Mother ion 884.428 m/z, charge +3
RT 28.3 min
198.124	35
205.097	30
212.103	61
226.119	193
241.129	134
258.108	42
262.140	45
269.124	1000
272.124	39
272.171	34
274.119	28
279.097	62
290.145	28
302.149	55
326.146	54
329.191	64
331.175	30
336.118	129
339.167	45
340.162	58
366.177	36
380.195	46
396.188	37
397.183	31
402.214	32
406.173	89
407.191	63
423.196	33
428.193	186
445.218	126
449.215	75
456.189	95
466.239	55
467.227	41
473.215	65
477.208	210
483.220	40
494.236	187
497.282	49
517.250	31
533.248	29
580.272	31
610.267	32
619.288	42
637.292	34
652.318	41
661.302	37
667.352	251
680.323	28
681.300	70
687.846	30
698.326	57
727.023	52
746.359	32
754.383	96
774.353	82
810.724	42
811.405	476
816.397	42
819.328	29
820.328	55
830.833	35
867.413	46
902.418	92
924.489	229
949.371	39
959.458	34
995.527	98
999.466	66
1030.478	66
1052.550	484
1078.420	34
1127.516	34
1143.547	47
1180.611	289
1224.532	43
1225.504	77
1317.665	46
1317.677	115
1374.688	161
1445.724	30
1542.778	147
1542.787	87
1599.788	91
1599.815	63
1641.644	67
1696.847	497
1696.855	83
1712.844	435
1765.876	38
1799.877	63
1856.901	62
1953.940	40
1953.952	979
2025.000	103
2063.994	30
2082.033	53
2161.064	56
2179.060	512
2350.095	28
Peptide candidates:
* GFPGNPGAPGSP[Oxidation]GPAGHQGAIGSP[Oxidation]GPAGPR	favoured
Observed mass: 2650.262 Da
Peak annotations: 269.12: internal PGN, 1953.95: y22, 2179.06: y25, 1052.55: y12, 811.41: y9, 1712.84: y19, 1180.61: y13, 667.35: y7, 924.49: y10, 226.12: internal PGA, 494.24: internal PGNPGA, 1374.69: y15, 1542.78: y17, 445.22: a5, 2025.00: y23, 995.53: y11, 754.38: y8, 456.19: b5-NH3, 1599.79: y18, 681.30: b8-NH3, 473.22: b5, 329.19: y3, 1799.88: y20, 1856.90: y21, 212.10: internal NP, 340.16: internal NPGA, 698.33: b8, 2161.06: y25-H2O, 302.15: b3, 326.15: internal GNPG, 497.28: y5, 380.20: internal PGAPG, 1317.67: y14, 339.17: internal P[Oxidation]GPA, 816.40: y28+++, 258.11: internal GSP[Oxidation], 467.23: internal PGAPGS, 396.19: internal P[Oxidation]GPAG, 366.18: internal PGNP, 272.17: y2, 423.20: internal PGNPG, 610.27: b7-NH3, 2063.99: y24-H2O, 687.85: y15++, 205.10: b2, 1445.72: y16, 533.25: internal P[Oxidation]GPAGH

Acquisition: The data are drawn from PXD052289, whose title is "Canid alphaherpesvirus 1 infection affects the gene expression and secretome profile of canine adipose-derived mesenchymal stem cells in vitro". In terms of species, the sample is from Canis lupus familiaris. Conditioned DMEM low glucose collected 48 h after infection (MOI 0.5) or mock; DTT/iodoacetamide, TCA/deoxycholate precipitation, trypsin digestion; EASY-nLC 1200 2 h gradient, Q Exactive Plus DDA top12; spectral counting. Experimental condition: material: secretome (conditioned medium) of adipose-derived mesenchymal stem cells; medium: DMEM low glucose. Proteolysis was carried out with trypsin. Source instrument: Q Exactive Plus.